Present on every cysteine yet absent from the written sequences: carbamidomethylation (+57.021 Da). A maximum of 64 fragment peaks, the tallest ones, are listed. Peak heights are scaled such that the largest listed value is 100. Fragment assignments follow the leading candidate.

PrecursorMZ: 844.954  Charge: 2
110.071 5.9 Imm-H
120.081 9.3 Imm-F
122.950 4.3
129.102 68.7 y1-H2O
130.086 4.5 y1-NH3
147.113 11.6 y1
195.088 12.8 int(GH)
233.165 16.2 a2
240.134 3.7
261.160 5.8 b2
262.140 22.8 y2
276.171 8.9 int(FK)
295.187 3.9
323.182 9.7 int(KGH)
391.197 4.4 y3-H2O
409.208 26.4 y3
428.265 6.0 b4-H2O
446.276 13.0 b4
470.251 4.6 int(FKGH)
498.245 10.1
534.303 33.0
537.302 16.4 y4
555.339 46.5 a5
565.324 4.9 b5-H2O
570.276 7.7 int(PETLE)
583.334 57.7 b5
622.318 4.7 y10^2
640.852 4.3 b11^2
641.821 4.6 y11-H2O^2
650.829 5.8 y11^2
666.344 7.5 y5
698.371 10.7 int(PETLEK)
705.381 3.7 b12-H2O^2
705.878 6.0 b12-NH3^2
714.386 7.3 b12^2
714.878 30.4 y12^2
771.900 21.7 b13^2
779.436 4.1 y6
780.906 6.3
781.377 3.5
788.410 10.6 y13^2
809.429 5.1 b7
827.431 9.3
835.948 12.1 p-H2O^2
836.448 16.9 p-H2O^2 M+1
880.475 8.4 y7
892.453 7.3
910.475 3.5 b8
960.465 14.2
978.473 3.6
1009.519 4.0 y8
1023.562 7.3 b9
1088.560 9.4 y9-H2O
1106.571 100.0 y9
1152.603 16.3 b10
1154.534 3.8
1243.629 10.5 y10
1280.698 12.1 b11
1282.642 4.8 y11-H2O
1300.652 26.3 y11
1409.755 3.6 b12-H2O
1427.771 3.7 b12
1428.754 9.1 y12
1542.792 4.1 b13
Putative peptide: LFKGHPETLEKFDK
Estimated confidence: confident, 99%
Alternatives: nothing close
Modified residues: none
Elemental formula: C79H121N19O22
Calculated monoisotopic mass: 1687.8934 Da
Explained intensity: 88%
Backbone bonds with an ion: 13 of 13
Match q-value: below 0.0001
Protein match: Myoglobin (MB, P02144)
Protein's organism: Homo sapiens
Observed mass: 1687.893 Da
Order not shown by the fragments: none

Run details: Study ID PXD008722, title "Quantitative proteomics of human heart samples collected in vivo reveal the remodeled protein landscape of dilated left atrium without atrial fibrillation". Origin (species): Homo sapiens. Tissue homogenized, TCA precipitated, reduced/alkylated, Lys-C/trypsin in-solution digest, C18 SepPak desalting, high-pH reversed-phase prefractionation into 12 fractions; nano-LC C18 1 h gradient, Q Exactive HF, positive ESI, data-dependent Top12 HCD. Conditions of this sample: material: right atrium biopsy; clinical group: mitral valve regurgitation; fraction: 6. Proteolysis: trypsin. Fragmentation: HCD.